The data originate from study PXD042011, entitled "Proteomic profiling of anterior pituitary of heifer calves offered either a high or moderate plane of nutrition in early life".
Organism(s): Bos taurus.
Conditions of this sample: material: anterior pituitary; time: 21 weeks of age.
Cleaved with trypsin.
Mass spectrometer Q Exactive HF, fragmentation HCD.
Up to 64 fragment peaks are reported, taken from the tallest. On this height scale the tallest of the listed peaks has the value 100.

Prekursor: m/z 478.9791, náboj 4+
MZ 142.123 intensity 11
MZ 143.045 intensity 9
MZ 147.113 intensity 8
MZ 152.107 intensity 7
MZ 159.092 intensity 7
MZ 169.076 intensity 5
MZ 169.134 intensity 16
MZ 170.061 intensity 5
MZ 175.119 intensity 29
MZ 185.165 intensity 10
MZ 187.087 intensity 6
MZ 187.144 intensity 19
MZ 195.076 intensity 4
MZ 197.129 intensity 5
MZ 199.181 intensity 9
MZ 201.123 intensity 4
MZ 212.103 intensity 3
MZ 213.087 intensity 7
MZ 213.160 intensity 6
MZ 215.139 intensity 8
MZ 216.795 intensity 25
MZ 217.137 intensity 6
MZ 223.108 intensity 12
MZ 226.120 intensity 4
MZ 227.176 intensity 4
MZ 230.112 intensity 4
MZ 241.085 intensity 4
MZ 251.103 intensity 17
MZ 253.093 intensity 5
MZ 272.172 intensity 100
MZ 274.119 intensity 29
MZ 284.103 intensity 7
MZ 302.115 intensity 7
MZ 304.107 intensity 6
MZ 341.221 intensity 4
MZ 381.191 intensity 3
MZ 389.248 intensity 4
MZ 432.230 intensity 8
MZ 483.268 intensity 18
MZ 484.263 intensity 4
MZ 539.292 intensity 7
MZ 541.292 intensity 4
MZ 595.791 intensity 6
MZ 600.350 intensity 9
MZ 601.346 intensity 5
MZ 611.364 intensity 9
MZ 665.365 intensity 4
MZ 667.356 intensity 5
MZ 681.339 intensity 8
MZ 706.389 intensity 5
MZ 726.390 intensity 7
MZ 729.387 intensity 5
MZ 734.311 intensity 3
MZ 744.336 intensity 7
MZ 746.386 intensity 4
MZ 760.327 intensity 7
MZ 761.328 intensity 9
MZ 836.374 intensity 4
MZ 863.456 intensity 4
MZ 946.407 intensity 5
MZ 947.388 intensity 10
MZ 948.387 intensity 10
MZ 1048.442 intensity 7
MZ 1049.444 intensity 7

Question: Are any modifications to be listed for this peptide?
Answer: Modifications to report: none.

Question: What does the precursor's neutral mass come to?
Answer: 1911.887 Da, the result of (m/z minus 1.00728) times 4.

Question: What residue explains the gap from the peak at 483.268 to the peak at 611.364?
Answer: The spacing comes out at 128.096. That corresponds to lysine (K), residue mass 128.095.

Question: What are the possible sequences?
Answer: DWQEGGYTIHDKPNPR - 99%

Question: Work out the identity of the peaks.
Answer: Imm-W = 159.092, y1 = 175.119, y2 = 272.172, a2 = 274.119, b2-H2O = 284.103, b2 = 302.115, internal HDK = 381.191, y7++ = 432.230, y4 = 483.268, y9++ = 539.292, y5 = 611.364, y6 = 726.390, y7 = 863.456

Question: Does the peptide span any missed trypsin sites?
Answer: None.